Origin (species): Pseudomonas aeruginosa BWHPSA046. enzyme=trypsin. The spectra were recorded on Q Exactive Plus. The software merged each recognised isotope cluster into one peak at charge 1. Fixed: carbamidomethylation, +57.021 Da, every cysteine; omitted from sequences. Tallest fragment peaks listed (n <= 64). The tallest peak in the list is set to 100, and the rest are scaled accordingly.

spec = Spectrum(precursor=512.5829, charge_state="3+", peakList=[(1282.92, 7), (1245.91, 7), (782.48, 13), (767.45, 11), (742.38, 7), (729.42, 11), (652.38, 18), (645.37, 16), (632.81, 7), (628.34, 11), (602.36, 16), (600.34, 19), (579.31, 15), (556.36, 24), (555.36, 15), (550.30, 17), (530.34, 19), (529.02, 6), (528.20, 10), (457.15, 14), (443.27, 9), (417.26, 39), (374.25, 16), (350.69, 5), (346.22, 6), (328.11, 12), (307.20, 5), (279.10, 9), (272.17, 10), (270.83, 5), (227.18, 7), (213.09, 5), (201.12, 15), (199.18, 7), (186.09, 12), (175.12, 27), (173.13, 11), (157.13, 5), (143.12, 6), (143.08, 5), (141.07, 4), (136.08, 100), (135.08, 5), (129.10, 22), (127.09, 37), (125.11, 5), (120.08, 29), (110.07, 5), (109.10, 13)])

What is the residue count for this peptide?
A total of 13 residues.

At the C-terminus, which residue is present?
R, that is, arginine.

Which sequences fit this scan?
LSPDDEAYDIAK[Carbamyl]R
Match probability: 0.90
Alternative assignments: none

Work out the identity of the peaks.
136.08 (immonium Y), 417.26 (y3), 175.12 (y1), 530.34 (y4), 645.37 (y5), 201.12 (b2), 457.15 (internal PDDE), 328.11 (internal PDD), 173.13 (a2), 628.34 (y5-17), 528.20 (internal PDDEA), 346.22 (y2)